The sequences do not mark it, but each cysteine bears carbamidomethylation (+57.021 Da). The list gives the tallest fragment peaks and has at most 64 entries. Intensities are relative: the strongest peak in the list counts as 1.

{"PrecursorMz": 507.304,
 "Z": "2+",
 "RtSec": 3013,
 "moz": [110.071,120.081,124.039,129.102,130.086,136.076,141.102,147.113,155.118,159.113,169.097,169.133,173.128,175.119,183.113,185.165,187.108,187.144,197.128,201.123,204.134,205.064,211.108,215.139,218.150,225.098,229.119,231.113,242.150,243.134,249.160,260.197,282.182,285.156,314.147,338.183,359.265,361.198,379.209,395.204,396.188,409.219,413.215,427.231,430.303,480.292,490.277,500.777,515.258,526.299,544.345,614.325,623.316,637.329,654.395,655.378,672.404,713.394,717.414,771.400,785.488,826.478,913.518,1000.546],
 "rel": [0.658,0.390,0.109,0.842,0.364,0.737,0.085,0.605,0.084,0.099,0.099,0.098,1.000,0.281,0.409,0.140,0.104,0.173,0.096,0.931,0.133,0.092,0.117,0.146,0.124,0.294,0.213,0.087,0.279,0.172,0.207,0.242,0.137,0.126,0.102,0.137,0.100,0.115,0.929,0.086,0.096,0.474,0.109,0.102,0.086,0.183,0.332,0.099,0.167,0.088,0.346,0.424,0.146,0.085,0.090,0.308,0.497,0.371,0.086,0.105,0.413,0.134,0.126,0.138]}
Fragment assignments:
m/z 129.102: y1-H2O+
m/z 130.086: y1-NH3+
m/z 147.113: y1+
m/z 201.123: a2+
m/z 211.108: b2-H2O+
m/z 229.119: b2+
m/z 260.197: y2+
m/z 285.156: NAV internal
m/z 314.147: QNA internal
m/z 359.265: y3+
m/z 413.215: QNAV internal
m/z 427.231: IQNA internal
m/z 430.303: y4+
m/z 544.345: y5+
m/z 637.329: b6-H2O+
m/z 655.378: y6-NH3+
m/z 672.404: y6+
m/z 785.488: y7+
Candidate peptides:
  EVIQNAVLK | confident
PTMs: none; Calculated mass: 1012.5917 Da; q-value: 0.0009; Observed mass: 1012.593 Da; Order not shown by the fragments: E1-V2

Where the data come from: Proteolytic enzyme: trypsin. The spectra come from Orbitrap Exploris 480, and fragmentation was by HCD.